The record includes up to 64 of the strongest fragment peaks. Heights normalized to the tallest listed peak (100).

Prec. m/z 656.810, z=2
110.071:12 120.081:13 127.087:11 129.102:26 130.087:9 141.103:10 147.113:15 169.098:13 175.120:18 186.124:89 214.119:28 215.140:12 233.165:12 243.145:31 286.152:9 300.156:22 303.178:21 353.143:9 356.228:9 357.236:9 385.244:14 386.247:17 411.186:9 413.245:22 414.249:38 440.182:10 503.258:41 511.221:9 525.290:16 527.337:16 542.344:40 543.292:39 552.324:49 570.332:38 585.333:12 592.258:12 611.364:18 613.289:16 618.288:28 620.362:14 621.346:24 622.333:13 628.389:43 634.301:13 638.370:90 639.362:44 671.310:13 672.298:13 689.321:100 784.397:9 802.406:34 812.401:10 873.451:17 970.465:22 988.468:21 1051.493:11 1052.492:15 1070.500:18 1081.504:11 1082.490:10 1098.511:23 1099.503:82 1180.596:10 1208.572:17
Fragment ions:
- y1, 175.120
- a2, 186.124
- b2, 214.119
- y2-NH3, 286.152
- DAI internal, 300.156
- y2, 303.178
- Q[-17.0265]DAI internal, 411.186
- b4, 440.182
- y4, 503.258
- b5, 511.221
- y5, 618.288
- y6-H2O, 671.310
- y6-NH3, 672.298
- y6, 689.321
- y7-H2O, 784.397
- y7, 802.406
- y8, 873.451
- y9-H2O, 970.465
- y9, 988.468
- y10-H2O, 1081.504
- y10-NH3, 1082.490
- y10, 1099.503
Assignment: NVQ[-17.0265]DAIADAEQR (confidence 0.90)
Modified residues: ammonia loss on Q3 | Theoretical neutral mass: 1311.6055 Da | Share of listed intensity explained: 41% | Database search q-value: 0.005 | Organism: Homo sapiens | Observed mass: 1311.605 Da | Order taken from the database: N1-V2, A9-E10

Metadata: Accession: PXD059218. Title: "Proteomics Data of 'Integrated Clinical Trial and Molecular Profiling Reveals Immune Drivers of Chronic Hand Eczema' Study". The sample material stems from Homo sapiens. Sample details: material: skin. Proteins were subjected to digestion with trypsin. For these measurements the instrument was Orbitrap Exploris 480 and fragmentation was done by HCD.